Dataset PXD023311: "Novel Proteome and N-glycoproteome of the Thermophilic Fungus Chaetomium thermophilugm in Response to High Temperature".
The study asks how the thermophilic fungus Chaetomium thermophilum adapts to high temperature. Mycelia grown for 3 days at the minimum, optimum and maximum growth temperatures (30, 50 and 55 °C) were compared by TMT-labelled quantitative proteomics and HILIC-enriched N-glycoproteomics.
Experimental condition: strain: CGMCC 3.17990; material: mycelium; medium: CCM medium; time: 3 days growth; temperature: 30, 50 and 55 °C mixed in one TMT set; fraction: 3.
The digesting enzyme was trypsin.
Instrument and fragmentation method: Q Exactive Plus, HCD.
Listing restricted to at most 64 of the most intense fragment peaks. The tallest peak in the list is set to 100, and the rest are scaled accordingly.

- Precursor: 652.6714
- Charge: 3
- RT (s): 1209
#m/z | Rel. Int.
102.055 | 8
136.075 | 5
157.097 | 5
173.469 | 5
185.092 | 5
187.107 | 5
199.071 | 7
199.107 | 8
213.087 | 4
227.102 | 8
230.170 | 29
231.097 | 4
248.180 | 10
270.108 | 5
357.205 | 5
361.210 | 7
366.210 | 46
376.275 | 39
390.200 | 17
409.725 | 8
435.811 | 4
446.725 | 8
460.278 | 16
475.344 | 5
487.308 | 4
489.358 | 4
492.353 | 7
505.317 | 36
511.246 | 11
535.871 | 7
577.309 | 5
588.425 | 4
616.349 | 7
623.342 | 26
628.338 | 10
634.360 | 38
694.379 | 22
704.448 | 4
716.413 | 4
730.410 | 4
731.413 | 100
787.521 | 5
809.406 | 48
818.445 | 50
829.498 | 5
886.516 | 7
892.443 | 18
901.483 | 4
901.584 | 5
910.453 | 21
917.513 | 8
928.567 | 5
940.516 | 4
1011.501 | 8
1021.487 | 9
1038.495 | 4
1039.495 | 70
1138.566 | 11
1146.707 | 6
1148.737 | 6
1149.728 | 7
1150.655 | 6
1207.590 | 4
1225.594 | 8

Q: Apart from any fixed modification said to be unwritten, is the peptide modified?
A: Yes (a TMT 6/10/11-plex tag on the N-terminus and a TMT 6/10/11-plex tag on K13).

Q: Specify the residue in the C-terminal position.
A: K, lysine.

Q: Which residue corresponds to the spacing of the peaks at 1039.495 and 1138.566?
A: Gap 99.071: valine (V), residue mass 99.068.

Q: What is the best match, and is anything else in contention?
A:
* [TMT6plex]-MVYADTEVSPEEK[TMT6plex]	confident

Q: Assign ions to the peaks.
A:
102.06 → immonium E
136.08 → immonium Y
157.10 → SP-CO internal
185.09 → SP internal
187.11 → VS internal
199.11 → PE-CO internal
213.09 → TE-H2O internal
227.10 → PE internal
230.17 → cleaved tag
231.10 → TE internal
357.21 → y4-H2O++
361.21 → b1+
366.21 → y4++
376.28 → y1+
409.73 → y5++
460.28 → b2+
487.31 → y2-H2O+
505.32 → y2+
616.35 → y3-H2O+
623.34 → b3+
634.36 → y3+
694.38 → b4+
731.41 → y4+
809.41 → b5+
818.45 → y5+
892.44 → b6-H2O+
910.45 → b6+
917.51 → y6+
1011.50 → a7+
1021.49 → b7-H2O+
1039.50 → b7+
1138.57 → b8+
1207.59 → b9-H2O+
1225.59 → b9+
Likely interfering peptide: [TMT6plex]-STVAQLVK[TMT6plex] (2+), giving y2+ 475.34, y3+ 588.43, b5+ 716.41, y5+ 787.52, b6+ 829.50, b7+ 928.57